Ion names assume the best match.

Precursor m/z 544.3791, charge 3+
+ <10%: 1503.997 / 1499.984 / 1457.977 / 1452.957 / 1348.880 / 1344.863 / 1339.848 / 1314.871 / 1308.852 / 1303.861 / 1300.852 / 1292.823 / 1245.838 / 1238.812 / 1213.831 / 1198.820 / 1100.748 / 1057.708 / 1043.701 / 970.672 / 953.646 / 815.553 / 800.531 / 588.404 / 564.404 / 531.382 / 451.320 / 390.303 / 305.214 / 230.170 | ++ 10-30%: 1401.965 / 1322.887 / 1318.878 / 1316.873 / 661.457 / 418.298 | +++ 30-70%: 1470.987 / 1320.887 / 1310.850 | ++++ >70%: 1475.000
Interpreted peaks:
ion	m/z
y3	661.457
b1	418.298
b3	588.404
y1	451.320
b6	970.672
y8	1213.831
cleaved tag	305.214
a1	390.303
y7	1100.748
b2	531.382
y2	564.404
y4-NH3	800.531
b6-NH3	953.646
Ranking:
#1 [+304.2071]-IIGLLRPLK[+304.2071], very strong, 99%
PTMs: a TMTpro tag on the N-terminus and a TMTpro tag on K9
Chemical formula: C65[13C]14H141N15[15N]4O16
Monoisotopic mass: 1630.1155 Da
Precursor error: -0.0 ppm
Intensity explained: 19%
Bonds covered: 6 of 8
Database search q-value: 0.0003
Species: Python bivittatus
Measured neutral mass: 1630.115 Da

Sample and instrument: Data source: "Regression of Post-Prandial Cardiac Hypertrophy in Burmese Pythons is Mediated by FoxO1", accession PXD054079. Origin (species): Python bivittatus. Experimental condition: material: heart ventricle tissue; mixed: pooled feeding timepoints (TMT multiplex). Protease: trypsin. The data come from Q Exactive HF-X. Fragment peaks have been charge-reduced to 1+ wherever their charge could be determined.